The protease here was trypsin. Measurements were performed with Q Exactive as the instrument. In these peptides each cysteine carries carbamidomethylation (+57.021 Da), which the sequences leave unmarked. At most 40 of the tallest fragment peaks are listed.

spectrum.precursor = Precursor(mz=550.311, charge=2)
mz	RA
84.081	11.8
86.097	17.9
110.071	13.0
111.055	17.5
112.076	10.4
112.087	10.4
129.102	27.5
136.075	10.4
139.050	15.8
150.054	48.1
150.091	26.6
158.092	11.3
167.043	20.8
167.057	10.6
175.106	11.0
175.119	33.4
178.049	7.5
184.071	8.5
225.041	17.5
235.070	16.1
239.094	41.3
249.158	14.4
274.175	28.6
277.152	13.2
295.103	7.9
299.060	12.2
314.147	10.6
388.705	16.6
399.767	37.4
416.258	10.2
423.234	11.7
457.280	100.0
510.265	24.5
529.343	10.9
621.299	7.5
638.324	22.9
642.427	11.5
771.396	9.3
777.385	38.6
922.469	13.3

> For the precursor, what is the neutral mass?
1098.607 Da, calculated as (m/z − 1.00728) × 2.

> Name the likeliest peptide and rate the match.
ADDRLIIAGR, confident, 99%

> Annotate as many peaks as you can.
86.097 imm. L/I, 112.087 imm. R-NH3, 158.092 y1-NH3, 175.119 y1, 399.767 y7++, 416.258 y4, 457.280 y8++, 529.343 y5, 642.427 y6

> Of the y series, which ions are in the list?
y1, y4, y5, y6, y7 and y8.

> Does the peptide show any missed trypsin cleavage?
1 in total, after R4.

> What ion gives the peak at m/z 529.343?
For m/z 529.343, the assignment is y5: the last 5 residues (IIAGR), charge 1+.

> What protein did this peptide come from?
Thiazole synthase (thiG, A0A0K2GH65), residues 2 to 11.